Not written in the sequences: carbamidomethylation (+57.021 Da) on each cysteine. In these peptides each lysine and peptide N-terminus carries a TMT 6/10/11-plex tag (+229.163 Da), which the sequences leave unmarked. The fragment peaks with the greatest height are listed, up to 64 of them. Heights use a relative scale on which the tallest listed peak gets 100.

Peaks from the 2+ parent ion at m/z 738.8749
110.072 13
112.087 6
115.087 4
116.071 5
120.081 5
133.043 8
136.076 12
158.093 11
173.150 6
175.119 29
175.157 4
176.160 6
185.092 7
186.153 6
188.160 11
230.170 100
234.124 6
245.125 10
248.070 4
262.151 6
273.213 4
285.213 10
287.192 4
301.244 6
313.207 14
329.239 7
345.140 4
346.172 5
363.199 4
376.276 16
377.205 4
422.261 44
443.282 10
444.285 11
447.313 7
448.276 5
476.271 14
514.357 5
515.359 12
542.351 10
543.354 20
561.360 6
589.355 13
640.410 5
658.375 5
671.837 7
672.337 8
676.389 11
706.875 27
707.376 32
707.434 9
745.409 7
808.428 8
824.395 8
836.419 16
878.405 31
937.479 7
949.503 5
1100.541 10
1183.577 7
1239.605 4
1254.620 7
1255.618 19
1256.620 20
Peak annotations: 112.087 is imm R-NH3 | 133.043 is imm C(cam) | 136.076 is imm Y | 158.093 is y1-NH3 | 175.119 is y1 | 230.170 is tag ion | 245.125 is y2-NH3 | 262.151 is y2 | 346.172 is y3-NH3 | 363.199 is y3 | 377.205 is b1 | 476.271 is b2-CH4SO | 589.355 is b3-CH4SO | 676.389 is b4-CH4SO | 706.875 is p-CH4SO++ | 707.376 is p-CH4SO++ isotope | 824.395 is y7 | 836.419 is b5-CH4SO | 937.479 is y8 | 949.503 is b6-CH4SO | 1100.541 is y9
Assignment: M[Oxidation]YLSCLTTSR
P(correct): 90%
PTMs: oxidation on M1
Formula: C59[13C]4H106N15[15N]O20S2
Monoisotopic mass: 1475.7315 Da
Mass error: +2.5 ppm
Matched intensity: 45%
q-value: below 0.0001
Source protein: Ryanodine receptor 1 (Ryr1, E9PZQ0)
Location: 117-126
Neutral mass: 1475.735 Da
Order not shown by the fragments: S4-T7

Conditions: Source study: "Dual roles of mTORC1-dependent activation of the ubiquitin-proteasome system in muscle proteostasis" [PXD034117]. The sample was prepared from Mus musculus. Sample details: material: skeletal muscle. The digesting enzyme was trypsin. Acquisition was done on Q Exactive HF.